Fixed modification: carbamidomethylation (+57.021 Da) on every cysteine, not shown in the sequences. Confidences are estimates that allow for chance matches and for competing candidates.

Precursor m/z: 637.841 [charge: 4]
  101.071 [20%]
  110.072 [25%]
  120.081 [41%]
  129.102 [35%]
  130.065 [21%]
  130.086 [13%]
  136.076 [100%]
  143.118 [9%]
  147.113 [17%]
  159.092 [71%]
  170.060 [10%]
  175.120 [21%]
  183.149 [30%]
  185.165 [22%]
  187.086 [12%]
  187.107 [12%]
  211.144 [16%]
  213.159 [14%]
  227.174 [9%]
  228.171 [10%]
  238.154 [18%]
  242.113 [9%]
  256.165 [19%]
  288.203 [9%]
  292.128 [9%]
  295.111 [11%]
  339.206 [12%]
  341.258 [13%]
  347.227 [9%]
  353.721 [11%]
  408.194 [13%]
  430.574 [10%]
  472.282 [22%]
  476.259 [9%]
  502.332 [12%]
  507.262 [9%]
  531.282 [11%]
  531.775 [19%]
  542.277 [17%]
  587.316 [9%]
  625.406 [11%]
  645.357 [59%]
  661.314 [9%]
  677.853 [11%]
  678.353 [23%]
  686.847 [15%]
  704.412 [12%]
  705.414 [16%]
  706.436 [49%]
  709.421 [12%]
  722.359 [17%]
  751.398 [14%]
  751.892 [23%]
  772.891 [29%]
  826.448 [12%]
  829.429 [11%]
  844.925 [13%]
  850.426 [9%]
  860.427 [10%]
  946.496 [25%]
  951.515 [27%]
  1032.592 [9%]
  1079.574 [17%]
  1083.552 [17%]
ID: VLQAGVLDNWYPLQGGQGQVHLR (prob. 90%)
Theoretical neutral mass: 2547.3346 Da | Matched intensity: 37% | Protein's organism: Mus musculus
Identified fragments:
175.120  y1
288.203  y2
709.421  y6
951.515  y9
476.259  y9++
1079.574  y10
645.357  y12++
430.574  y12+++
213.159  b2
531.775  y10-NH3++
185.165  a2
339.206  PLQ internal
101.071  immonium Q
110.072  immonium H
136.076  immonium Y
159.092  immonium W
Looks chimeric with: SKDSATAQAWFSAIHSNAGDLLTR (4+), giving y4 502.332, b7 661.314, y9 946.496, y10 1083.552

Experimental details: Organism of origin: Mus musculus. The sample: genotype: wild type; material: spleen; extract: integral membrane fraction (carbonate-extracted); time: adult. Proteolysis: trypsin.